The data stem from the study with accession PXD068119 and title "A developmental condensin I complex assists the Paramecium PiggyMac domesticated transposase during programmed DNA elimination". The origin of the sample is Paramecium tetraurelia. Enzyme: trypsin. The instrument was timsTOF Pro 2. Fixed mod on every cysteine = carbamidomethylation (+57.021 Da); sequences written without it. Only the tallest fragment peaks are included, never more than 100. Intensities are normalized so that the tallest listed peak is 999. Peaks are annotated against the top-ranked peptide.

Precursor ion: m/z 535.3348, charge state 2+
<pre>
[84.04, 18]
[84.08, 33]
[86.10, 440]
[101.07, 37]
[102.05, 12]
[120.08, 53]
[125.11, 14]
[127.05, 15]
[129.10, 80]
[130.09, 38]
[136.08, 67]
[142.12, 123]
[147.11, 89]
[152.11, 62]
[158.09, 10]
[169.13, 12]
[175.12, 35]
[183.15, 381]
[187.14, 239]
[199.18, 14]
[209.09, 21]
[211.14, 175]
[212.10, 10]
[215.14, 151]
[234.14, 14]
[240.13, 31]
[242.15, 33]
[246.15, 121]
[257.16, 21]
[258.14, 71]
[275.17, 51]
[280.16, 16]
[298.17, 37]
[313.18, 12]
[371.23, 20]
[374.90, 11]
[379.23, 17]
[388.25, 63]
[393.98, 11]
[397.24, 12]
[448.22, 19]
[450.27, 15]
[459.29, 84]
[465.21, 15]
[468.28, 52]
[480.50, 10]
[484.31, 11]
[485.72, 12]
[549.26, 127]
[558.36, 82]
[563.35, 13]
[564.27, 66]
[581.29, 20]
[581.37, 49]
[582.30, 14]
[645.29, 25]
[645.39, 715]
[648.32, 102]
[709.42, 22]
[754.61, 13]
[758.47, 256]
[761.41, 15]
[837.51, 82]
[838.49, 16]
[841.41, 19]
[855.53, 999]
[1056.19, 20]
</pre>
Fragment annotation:
mz,ion
147.11,y1
275.17,y2
388.25,y3
459.29,y4
558.36,y5
645.39,y6
758.47,y7
855.53,y8
215.14,b2
129.10,y1-H2O
130.09,y1-NH3
257.16,y2-H2O
258.14,y2-NH3
371.23,y3-NH3
837.51,y8-H2O
838.49,y8-NH3
187.14,a2
183.15,int PL-CO
211.14,int PL
242.15,int LQ
280.16,int PLS-H2O
298.17,int PLS
313.18,int ALQ
397.24,int PLSV
468.28,int PLSVA
581.37,int PLSVAL
84.04,imm Q-NH3
84.08,imm K-NH3
86.10,imm L/I
101.07,imm Q
Best match: LTPLSVALQK
Conf.: 99%
Mods: none; Elemental formula: C49H88N12O14; Theoretical neutral mass: 1068.6543 Da; Precursor mass error: +0.7 ppm; Intensity explained: 79%
Another precursor seems to contribute: VGPNNVPYIVTSDAR (3+, m/z 534.61): y1 175.12, y2 246.15, y4 448.22, y5 549.26, y7 761.41, b8 841.41